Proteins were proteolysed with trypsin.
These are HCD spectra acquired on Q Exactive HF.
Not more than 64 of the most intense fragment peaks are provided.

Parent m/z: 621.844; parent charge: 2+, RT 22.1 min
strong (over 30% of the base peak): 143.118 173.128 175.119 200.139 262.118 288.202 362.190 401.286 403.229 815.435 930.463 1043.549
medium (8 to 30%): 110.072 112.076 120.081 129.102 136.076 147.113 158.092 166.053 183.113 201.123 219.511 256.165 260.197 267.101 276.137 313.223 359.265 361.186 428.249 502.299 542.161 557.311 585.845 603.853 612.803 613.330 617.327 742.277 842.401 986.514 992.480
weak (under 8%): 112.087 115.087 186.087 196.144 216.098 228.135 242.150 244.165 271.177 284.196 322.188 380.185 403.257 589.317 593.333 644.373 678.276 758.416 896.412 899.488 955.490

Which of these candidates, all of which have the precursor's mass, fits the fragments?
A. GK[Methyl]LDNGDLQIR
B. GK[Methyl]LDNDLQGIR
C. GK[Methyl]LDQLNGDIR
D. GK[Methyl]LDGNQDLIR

Chosen: D (GK[Methyl]LDGNQDLIR). Ion matches (b and y): 11 for A, 10 for B, 11 for C and 14 for D.

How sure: 90%
Matched peaks:
- immonium R-NH3, 112.087
- y1-NH3, 158.092
- y1, 175.119
- b2-NH3, 183.113
- b2, 200.139
- y2-NH3, 271.177
- y2, 288.202
- b3, 313.223
- y3, 401.286
- b4, 428.249
- y10²⁺, 593.333
- precursor-NH3²⁺, 613.330
- y5, 644.373
- y6, 758.416
- y7, 815.435
- b8, 842.401
- y8, 930.463
- b9, 955.490
- y9, 1043.549